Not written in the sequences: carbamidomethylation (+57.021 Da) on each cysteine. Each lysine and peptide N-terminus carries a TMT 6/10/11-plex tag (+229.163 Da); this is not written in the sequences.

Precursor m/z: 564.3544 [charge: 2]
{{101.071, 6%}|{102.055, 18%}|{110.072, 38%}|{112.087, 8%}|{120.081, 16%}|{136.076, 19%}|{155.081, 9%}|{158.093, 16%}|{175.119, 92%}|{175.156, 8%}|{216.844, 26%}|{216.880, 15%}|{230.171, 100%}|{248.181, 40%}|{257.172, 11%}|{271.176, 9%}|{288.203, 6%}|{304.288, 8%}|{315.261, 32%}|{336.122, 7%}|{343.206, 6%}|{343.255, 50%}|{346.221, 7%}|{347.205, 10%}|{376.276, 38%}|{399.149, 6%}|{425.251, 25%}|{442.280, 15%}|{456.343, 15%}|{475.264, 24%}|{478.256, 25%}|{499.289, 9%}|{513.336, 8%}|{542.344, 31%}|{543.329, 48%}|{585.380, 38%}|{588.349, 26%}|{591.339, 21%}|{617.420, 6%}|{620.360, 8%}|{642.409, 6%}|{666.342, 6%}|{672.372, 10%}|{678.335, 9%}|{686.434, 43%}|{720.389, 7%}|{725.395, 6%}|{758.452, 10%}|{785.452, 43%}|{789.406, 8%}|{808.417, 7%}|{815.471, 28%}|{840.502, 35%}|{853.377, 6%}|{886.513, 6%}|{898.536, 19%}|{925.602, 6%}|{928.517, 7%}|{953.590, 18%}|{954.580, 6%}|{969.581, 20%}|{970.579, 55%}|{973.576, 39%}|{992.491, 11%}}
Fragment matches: 175.119 (y1); 288.203 (y2); 442.280 (y4); 543.329 (y5); 672.372 (y6); 785.452 (y7); 343.255 (b1); 456.343 (b2); 585.380 (b3); 686.434 (b4); 840.502 (b6); 953.590 (b7); 158.093 (y1-17); 271.176 (y2-17); 425.251 (y4-17); 315.261 (a1); 102.055 (imm E); 112.087 (imm R-17); 230.171 (tag ion)
Best candidate: IIETPGIR
P(correct): 0.99
Next best: none
Elemental formula: C48[13C]4H91N12[15N]O14 | Calculated monoisotopic mass: 1126.6913 Da | Mass error: +2.6 ppm | Backbone bonds with an ion: 6 of 7 | Protein: Leucine-rich PPR motif-containing protein, mitochondrial (Lrpprc, Q5SGE0) | Location: 909-916 | Protein's organism: Rattus norvegicus | Observed mass: 1126.694 Da | Stretches of unproven order: P5-G6
Likely co-fragmented peptide: TM[Oxidation]LESAGGLIQTAR [z=3] - 347.205 (y3); 475.264 (y4); 478.256 (b2); 588.349 (y5); 591.339 (b3); 758.452 (y7); 815.471 (y8); 886.513 (y9); 992.491 (b8)

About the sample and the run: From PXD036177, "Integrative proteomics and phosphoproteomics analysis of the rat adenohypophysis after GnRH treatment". Derived from Rattus norvegicus. Sample details: material: adenohypophysis; multiplexed conditions: negative control and GnRH (gonadorelin) treated. The proteins underwent trypsin digestion. Acquisition: HCD on Q Exactive HF.